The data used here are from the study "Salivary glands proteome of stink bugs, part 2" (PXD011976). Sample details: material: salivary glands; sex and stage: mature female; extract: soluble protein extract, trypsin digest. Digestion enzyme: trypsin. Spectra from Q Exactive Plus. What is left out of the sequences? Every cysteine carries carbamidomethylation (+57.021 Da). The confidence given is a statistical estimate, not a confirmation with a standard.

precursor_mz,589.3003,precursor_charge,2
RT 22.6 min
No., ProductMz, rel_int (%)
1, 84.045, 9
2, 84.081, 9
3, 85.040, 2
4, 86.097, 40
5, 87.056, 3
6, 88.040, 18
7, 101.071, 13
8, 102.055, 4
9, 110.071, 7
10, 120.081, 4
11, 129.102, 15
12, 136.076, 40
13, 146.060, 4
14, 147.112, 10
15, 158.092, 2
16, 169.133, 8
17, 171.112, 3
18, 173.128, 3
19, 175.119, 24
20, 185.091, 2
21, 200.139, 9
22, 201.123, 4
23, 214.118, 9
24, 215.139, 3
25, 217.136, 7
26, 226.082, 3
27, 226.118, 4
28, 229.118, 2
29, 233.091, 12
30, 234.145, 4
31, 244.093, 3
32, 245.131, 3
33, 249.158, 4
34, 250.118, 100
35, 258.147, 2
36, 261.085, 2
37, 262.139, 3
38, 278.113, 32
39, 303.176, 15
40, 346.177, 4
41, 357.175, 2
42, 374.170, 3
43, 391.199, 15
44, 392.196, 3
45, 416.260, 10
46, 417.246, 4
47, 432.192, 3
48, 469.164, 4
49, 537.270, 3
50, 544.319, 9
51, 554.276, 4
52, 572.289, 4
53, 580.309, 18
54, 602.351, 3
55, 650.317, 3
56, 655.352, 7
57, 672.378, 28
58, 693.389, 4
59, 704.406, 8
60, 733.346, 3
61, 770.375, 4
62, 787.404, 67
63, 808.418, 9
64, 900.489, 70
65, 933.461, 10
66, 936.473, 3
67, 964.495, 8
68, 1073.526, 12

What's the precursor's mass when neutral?
Taking the proton mass 1.00728 off the m/z and then multiplying by 2 gives 1176.586 Da.

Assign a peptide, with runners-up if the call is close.
NYLDQQIQR, probability 99%

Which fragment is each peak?
m/z 250.118: a2
m/z 900.489: y7
m/z 787.404: y6
m/z 86.097: L/I immonium
m/z 136.076: Y immonium
m/z 278.113: b2
m/z 672.378: y5
m/z 175.119: y1
m/z 88.040: D immonium
m/z 303.176: y2
m/z 391.199: b3
m/z 101.071: Q immonium
m/z 416.260: y3
m/z 544.319: y4
m/z 84.045: Q-NH3 immonium
m/z 655.352: y5-NH3
m/z 201.123: LD-CO internal
m/z 770.375: y6-NH3
m/z 87.056: a1
m/z 374.170: b3-NH3
m/z 244.093: DQ internal
m/z 357.175: LDQ internal
m/z 158.092: y1-NH3
m/z 261.085: b2-NH3
m/z 229.118: LD internal

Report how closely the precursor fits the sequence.
theoretical_mz=589.3016; error=-2.3 ppm.

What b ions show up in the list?
b2 and b3.

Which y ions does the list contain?
y1, y2, y3, y4, y5, y6 and y7.